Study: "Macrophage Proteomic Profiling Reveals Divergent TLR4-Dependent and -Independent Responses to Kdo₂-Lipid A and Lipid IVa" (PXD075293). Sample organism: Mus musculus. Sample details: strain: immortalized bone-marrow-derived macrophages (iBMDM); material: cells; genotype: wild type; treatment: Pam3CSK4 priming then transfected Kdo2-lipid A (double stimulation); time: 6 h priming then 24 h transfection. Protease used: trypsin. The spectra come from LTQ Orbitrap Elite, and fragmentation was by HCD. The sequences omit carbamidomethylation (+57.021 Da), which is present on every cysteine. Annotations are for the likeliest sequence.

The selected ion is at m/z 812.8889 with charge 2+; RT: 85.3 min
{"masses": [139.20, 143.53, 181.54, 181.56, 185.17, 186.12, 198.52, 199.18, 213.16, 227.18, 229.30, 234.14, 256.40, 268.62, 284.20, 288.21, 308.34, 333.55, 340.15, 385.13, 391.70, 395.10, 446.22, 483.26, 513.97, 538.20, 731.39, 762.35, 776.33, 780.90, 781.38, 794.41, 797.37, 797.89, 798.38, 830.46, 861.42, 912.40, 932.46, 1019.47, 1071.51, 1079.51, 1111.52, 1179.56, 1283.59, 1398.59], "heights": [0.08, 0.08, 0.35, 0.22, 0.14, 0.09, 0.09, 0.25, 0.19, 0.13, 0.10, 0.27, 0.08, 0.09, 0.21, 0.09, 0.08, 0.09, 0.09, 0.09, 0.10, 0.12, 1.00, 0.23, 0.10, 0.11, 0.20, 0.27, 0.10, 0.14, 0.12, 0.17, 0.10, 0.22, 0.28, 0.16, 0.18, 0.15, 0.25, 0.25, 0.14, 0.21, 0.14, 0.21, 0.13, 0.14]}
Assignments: y2 +SK = 234.14, y4 +PD = 446.22, y7 +CGV = 762.35, y8 +V = 861.42, y9 +A = 932.46, y10 +F = 1079.51, y12 +GM[Oxidation] = 1283.59, y13 +D = 1398.59, b2 +IL = 227.18, b11 = 1179.56, a2 = 199.18
Peptide: ILDGM[Oxidation]FAVCGVPDSK (confidence 99%)
Mods: oxidation on M5
Chemical formula: C70H113N17O23S2
Theoretical neutral mass: 1623.7637 Da
Error: -0.3 ppm
Share of listed intensity explained: 38%
Backbone bonds with an ion: 8 of 14
From protein: Histidine--tRNA ligase, cytoplasmic (Hars1, Q61035)
Location: 216-230
Taxon: Mus musculus
Stretches of unproven order: G4-M5, C9-V11, P12-D13, S14-K15